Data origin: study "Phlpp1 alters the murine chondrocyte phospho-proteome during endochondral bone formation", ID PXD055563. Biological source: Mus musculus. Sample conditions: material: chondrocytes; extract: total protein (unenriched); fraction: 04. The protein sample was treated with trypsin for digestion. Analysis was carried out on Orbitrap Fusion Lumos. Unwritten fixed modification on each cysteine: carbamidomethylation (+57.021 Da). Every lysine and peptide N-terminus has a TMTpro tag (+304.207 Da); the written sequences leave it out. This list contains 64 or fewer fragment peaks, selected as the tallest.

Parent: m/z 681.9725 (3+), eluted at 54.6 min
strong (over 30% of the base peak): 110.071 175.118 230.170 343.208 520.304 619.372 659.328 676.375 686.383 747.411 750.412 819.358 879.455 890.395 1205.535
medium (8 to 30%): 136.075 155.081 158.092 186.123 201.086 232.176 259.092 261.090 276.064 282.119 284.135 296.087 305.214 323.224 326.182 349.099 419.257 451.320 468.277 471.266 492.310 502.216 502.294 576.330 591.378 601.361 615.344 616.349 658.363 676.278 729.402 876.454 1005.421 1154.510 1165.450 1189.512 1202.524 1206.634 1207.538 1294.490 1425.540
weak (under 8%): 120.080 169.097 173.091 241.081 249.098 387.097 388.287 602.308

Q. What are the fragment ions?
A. 158.092 is y1-NH3, 169.097 is int(PA), 175.118 is y1, 261.090 is int(ME), 276.064 is int(CD), 305.214 is whole tag, 326.182 is y3-NH3, 343.208 is y3, 349.099 is int(CGM), 419.257 is b1, 471.266 is y4, 492.310 is a2, 502.294 is b2-H2O, 520.304 is b2, 591.378 is a3, 601.361 is b3-H2O, 602.308 is y5, 619.372 is b3, 659.328 is y6, 750.412 is b4, 819.358 is y7, 879.455 is b5, 890.395 is y8, 1005.421 is y9, 1154.510 is b7, 1165.450 is y10, 1207.538 is b8-H2O, 1294.490 is y11, 1425.540 is y12

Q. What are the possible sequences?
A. NTVMECDACGMQPAR
Estimated confidence: 99%